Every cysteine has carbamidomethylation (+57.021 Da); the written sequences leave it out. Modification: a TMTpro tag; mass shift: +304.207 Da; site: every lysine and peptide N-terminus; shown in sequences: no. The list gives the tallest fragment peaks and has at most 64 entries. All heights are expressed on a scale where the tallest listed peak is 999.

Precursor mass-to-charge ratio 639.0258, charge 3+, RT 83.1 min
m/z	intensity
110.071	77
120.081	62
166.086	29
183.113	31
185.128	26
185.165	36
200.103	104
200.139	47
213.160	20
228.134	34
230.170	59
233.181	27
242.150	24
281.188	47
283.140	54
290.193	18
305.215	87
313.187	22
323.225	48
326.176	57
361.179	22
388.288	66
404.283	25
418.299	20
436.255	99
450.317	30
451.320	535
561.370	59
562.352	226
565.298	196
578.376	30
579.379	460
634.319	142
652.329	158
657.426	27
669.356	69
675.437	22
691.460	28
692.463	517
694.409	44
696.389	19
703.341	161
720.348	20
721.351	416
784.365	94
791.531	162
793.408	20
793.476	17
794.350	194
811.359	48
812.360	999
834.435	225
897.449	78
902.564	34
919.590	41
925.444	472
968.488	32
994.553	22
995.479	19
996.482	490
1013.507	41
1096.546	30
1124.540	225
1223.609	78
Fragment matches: 451.320 = y1 +K; 579.379 = y2 +Q; 290.193 = y2++; 692.463 = y3 +L; 791.531 = y4 +V; 919.590 = y5 +Q; 436.255 = b1 +M; 565.298 = b2 +E; 652.329 = b3 +S; 812.360 = b4 +C; 925.444 = b5 +L; 996.482 = b6 +A; 1124.540 = b7 +Q; 1223.609 = b8 +V; 561.370 = y2-H2O; 562.352 = y2-NH3; 675.437 = y3-NH3; 902.564 = y5-NH3; 634.319 = b3-H2O; 794.350 = b4-H2O; 784.365 = a4; 897.449 = a5; 968.488 = a6; 1096.546 = a7; 185.128 = internal LA; 185.165 = internal VL-CO; 200.103 = internal AQ; 200.139 = internal QV-CO; 213.160 = internal VL; 228.134 = internal QV; 242.150 = internal LQ; 313.187 = internal LAQ; 305.215 = whole tag
Peptide: MESCLAQVLQK
ID confidence: 99%
Other possibilities: none in contention
Mass error: -0.4 ppm; Share of listed intensity explained: 76%; Bond coverage: 10 of 10; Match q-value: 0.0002; Observed mass: 1914.056 Da; Residues whose order the peaks leave open: none

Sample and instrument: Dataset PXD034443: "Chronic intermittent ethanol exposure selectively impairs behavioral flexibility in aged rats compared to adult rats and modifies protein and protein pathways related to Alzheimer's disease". The sample was sourced from Rattus norvegicus. Enzyme: trypsin. Instrument for these spectra: Q Exactive HF.